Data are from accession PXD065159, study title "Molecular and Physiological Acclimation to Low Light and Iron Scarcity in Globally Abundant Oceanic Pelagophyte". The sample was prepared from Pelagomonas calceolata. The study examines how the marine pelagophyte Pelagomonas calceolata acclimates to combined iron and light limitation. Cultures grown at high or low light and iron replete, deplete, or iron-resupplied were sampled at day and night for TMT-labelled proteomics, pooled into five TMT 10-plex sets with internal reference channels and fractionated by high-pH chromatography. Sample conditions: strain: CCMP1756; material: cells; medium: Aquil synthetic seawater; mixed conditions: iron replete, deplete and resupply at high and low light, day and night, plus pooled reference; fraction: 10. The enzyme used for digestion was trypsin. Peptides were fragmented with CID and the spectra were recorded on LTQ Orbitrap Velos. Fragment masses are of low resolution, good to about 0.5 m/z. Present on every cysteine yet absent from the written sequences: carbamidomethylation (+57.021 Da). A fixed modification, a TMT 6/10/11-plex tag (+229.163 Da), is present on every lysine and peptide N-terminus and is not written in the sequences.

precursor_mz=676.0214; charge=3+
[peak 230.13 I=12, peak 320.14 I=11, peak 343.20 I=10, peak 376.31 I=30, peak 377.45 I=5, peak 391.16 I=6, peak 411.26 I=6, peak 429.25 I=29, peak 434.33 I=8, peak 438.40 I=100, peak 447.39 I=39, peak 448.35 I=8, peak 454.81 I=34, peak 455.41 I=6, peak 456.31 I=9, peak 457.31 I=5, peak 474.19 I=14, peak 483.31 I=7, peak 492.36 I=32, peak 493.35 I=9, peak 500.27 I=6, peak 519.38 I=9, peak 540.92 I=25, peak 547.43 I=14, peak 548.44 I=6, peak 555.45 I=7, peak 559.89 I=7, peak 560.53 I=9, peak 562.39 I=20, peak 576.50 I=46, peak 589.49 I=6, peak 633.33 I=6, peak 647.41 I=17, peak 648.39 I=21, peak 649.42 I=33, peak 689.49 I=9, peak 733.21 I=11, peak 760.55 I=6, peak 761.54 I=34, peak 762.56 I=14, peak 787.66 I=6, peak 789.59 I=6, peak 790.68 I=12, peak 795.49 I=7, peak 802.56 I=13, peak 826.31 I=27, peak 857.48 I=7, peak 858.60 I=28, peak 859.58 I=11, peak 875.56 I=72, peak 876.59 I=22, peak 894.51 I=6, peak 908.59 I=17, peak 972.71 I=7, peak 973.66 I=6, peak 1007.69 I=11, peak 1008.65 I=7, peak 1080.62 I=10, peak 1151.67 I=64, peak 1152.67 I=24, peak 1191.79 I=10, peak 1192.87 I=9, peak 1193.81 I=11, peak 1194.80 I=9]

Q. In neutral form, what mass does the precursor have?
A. Evaluating 3 × (m/z − 1.00728) gives 2025.042 Da.

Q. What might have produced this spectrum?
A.
- AFAELFGDAPESDAK | firm, 99%

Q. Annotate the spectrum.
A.
y6 2+: 438.40
y6: 875.56
b9: 1151.67
b9 2+: 576.50
y2: 447.39
b6 2+: 454.81
b5: 761.54
y4: 649.42
y1: 376.31
y6-NH3: 858.60
b14 2+: 826.31
b8 2+: 540.92
b9 iso1: 1152.67
y6 iso1: 876.59
b4: 648.39
y3: 562.39
b6: 908.59
b5 iso1: 762.56
y7 2+ or b7-H2O 2+: 474.19
b13 2+: 790.68
b12 2+: 733.21
y6-NH3 iso1: 859.58
b8: 1080.62
b11 2+: 689.49
b3: 519.38
b2: 448.35
y6-H2O: 857.48
b7 2+: 483.31
y9 2+: 559.89
y10 2+: 633.33
y5-H2O: 760.55
y1 iso1: 377.45

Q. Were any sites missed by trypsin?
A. There are none.

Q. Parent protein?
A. EF-hand domain-containing protein (PECAL_1P19630, A0A8J2SDE6), residues 386 to 400.